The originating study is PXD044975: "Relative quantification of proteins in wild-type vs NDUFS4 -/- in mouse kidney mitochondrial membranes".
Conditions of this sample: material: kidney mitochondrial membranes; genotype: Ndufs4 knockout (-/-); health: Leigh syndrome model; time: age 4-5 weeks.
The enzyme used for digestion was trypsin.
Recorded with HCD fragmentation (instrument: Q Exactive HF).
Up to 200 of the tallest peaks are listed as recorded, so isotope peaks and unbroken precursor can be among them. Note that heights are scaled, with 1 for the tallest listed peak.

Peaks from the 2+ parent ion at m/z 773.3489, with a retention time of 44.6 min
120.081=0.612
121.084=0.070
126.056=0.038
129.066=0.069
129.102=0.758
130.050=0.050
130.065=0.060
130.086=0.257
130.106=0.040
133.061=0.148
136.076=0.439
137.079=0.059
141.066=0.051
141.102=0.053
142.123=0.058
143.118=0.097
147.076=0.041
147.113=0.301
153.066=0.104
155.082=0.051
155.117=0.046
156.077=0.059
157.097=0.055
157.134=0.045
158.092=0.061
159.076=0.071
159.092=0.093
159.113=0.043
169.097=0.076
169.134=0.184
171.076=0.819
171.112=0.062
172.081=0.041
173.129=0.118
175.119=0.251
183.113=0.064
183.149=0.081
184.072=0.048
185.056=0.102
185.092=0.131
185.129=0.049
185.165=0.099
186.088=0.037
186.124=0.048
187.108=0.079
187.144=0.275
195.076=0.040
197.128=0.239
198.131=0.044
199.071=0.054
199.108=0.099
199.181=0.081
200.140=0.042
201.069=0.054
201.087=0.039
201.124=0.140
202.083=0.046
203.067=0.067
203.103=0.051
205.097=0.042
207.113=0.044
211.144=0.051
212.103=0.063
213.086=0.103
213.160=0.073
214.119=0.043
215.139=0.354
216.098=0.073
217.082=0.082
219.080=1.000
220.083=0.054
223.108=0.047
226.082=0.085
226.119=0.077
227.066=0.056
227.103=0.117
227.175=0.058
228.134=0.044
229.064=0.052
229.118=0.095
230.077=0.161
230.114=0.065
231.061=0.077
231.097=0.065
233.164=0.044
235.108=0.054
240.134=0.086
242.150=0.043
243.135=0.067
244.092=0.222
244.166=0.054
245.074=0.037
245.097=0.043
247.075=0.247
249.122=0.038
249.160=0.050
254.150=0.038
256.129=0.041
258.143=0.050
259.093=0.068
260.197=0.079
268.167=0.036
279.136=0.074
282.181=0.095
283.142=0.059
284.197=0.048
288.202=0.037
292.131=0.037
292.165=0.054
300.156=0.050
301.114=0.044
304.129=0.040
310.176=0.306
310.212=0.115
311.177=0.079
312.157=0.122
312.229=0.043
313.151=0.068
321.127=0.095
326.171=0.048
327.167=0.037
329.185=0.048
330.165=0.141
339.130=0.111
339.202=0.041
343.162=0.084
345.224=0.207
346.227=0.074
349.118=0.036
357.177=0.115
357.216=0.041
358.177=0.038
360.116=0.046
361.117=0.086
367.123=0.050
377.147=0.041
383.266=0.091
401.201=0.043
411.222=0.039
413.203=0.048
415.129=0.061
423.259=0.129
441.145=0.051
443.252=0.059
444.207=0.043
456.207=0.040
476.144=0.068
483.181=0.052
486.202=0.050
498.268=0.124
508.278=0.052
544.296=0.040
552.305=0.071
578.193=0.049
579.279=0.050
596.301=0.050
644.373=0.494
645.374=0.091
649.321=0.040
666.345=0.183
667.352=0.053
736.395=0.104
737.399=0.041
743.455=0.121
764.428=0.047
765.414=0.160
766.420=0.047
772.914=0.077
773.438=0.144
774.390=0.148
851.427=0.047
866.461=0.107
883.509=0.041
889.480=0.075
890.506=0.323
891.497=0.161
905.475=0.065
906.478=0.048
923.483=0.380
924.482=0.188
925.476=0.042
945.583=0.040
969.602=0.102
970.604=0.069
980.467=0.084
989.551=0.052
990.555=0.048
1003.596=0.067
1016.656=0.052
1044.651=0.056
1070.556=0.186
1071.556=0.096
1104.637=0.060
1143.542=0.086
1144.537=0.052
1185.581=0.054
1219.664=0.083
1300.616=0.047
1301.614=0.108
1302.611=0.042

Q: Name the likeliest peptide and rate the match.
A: DMNDFGTVNEIYK
Match confidence: 0.99

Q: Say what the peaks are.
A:
147.113: y1
310.176: y2
423.259: y3
552.305: y4
666.345: y5
765.414: y6
866.461: y7
923.483: y8
1070.556: y9
1185.581: y10
247.075: b2
361.117: b3
476.144: b4
129.102: y1-18
130.086: y1-17
292.165: y2-18
649.321: y5-17
905.475: y8-18
229.064: b2-18
219.080: a2
240.134: GTV-18 internal
258.143: GTV internal
343.162: VNE internal
357.177: NEI internal
377.147: NDF internal
444.207: TVNE internal
120.081: imm. F
136.076: imm. Y
121.084: imm. F M+1
137.079: imm. Y M+1
220.083: a2 M+1
311.177: y2 M+1
358.177: NEI internal M+1
667.352: y5 M+1
766.420: y6 M+1
906.478: y8-18 M+1
924.482: y8 M+1
1071.556: y9 M+1

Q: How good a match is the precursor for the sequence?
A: Taking 773.3481 as the calculated m/z, the error equals +1.0 ppm.

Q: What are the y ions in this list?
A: y1, y2, y3, y4, y5, y6, y7, y8, y9 and y10.

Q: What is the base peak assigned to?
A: It is a2 at m/z 219.080: the first 2 residues (DM), charge 1+, minus CO.